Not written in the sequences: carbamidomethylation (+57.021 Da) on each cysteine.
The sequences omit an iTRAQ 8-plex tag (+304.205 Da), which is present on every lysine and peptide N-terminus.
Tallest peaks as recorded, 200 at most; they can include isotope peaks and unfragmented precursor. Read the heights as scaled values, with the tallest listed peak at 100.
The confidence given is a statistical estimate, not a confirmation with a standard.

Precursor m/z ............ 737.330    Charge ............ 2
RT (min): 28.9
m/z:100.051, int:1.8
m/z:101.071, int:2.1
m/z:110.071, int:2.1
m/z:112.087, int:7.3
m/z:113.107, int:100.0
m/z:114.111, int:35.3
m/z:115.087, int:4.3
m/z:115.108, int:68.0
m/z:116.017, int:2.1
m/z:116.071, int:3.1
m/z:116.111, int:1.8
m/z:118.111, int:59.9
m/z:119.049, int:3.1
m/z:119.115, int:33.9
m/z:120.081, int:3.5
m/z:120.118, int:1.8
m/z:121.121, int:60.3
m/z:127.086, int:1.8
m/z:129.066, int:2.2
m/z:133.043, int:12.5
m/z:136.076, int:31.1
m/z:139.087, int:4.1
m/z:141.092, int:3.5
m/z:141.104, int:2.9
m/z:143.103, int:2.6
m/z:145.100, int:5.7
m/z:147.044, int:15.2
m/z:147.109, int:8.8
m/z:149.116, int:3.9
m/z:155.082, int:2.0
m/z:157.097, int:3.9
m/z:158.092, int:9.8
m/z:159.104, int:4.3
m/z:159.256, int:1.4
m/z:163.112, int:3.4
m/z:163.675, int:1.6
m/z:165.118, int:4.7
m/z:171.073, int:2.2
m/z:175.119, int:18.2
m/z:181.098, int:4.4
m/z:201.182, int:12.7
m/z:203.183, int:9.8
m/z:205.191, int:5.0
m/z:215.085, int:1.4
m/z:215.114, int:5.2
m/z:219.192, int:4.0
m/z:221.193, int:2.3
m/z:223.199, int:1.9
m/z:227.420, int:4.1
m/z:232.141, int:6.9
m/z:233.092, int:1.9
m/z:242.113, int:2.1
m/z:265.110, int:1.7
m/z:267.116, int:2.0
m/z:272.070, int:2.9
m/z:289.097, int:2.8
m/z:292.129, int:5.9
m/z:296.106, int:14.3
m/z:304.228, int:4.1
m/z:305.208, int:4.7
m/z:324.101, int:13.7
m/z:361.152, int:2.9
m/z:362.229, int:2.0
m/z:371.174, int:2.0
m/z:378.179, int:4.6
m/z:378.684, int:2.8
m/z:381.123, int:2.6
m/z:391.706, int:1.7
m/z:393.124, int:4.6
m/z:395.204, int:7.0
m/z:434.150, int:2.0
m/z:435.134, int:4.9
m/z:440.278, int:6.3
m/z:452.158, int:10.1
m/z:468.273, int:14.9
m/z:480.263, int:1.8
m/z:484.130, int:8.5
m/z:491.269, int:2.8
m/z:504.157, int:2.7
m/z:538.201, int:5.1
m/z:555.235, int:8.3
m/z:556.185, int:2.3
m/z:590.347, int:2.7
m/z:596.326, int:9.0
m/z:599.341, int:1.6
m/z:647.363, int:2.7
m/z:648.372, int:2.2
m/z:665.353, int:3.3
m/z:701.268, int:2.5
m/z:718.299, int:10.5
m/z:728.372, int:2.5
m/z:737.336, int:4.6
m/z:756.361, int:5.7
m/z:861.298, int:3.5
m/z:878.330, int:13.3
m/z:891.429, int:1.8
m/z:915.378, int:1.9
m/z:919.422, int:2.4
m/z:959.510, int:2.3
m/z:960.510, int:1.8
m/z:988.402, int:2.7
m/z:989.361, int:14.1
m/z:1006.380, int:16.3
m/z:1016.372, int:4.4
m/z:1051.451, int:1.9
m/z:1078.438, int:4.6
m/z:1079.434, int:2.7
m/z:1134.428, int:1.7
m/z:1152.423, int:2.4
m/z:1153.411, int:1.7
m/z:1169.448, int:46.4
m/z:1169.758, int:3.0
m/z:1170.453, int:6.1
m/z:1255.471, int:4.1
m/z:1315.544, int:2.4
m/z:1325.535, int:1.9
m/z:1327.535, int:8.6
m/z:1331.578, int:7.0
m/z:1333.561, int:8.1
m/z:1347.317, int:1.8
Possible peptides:
#1 YQCYCYGR	99%
Modifications: only the fixed ones
Theoretical neutral mass: 1472.6484 Da
Explained intensity: 63%
Bond coverage: 7 of 7
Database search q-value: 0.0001
Protein: Fibronectin (FN1, A0A8C2PDG4)
Position in protein: 633-640
Organism: Capra hircus
Precursor neutral mass: 1472.645 Da
Residues whose order the peaks leave open: none
Marked peaks: 175.119 -> y_1 +R; 232.141 -> y_2 +G; 395.204 -> y_3 +Y; 555.235 -> y_4 +C; 718.299 -> y_5 +Y; 878.330 -> y_6 +C; 1006.380 -> y_7 +Q; 468.273 -> b_1 +Y; 596.326 -> b_2 +Q; 756.361 -> b_3 +C; 919.422 -> b_4 +Y; 158.092 -> y_1-NH3; 215.114 -> y_2-NH3; 378.179 -> y_3-NH3; 538.201 -> y_4-NH3; 701.268 -> y_5-NH3; 861.298 -> y_6-NH3; 989.361 -> y_7-NH3; 440.278 -> a_1; 728.372 -> a_3; 891.429 -> a_4; 737.336 -> precursor++; 381.123 -> int(CYG); 452.158 -> int(QCY); 484.130 -> int(CYC); 101.071 -> immonium Q; 112.087 -> immonium R-NH3; 133.043 -> immonium C(cam); 136.076 -> immonium Y; 113.107 -> reporter ion; 114.111 -> reporter ion; 115.108 -> reporter ion; 116.111 -> reporter ion; 118.111 -> reporter ion; 119.115 -> reporter ion; 120.118 -> reporter ion; 121.121 -> reporter ion

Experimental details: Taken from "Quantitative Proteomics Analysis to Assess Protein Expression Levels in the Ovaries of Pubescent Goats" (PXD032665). Organism(s): Capra hircus. Experimental condition: strain: Anhui white goat; material: ovary; itraq mix: prepubertal and pubertal ovaries. Protein digestion was performed with trypsin. The measurements were made on Q Exactive HF.